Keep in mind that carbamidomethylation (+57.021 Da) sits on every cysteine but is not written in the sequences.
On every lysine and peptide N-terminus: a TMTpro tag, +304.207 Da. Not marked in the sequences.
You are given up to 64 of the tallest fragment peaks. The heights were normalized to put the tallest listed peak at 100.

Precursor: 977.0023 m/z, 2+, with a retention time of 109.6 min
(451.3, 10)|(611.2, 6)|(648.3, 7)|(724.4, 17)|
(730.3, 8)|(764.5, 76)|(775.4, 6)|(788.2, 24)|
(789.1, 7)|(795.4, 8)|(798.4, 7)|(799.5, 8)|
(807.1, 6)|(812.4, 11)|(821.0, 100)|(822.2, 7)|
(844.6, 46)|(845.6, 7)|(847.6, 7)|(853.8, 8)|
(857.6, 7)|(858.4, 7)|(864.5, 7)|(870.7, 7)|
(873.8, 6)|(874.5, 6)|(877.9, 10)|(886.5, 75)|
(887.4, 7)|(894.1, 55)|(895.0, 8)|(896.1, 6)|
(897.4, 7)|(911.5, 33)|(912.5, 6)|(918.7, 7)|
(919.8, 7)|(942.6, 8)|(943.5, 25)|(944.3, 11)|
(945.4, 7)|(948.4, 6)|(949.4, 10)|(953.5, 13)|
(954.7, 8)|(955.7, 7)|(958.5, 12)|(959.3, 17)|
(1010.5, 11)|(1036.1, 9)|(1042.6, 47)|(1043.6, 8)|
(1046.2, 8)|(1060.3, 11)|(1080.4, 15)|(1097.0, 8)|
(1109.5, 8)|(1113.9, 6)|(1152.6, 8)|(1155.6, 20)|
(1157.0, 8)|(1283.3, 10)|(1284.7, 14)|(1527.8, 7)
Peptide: DNNPVVVLENELMY [99%]
PTMs: only the fixed ones; Elemental formula: C80[13C]7H138N18[15N]2O28S; Explained intensity: 26%; Bonds covered: 7 of 13; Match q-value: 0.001; From protein: Pyruvate dehydrogenase E1 component subunit beta, mitochondrial (PDHB, P11177); Residues: 193-206; Peptide ends: one end was not made by the enzyme; Order not shown by the fragments: D1-N3, P4-V5, N10-E11, L12-Y14
Annotated peaks:
mz,ion
648.3,b3
798.4,y6
844.6,b5
845.6,b5+i
911.5,y7
912.5,y7+i
943.5,b6
1010.5,y8
1042.6,b7
1043.6,b7+i
1109.5,y9
1155.6,b8
1284.7,b9
1527.8,b11

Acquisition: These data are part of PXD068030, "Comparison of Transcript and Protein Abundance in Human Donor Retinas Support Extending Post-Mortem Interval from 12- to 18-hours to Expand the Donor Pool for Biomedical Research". The origin of the sample is Homo sapiens. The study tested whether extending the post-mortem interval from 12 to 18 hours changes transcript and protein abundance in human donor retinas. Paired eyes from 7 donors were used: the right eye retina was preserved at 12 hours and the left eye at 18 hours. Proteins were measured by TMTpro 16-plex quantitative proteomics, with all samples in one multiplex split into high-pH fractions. Experimental condition: material: retina (macular punch inferior to fovea); mixed in multiplex: post-mortem interval 12 h and 18 h, 7 donors; fraction: high pH fraction 20% acetonitrile. The protease here was trypsin. MS instrument: Orbitrap Eclipse | fragmentation: CID. Fragment tolerance: 0.5 m/z.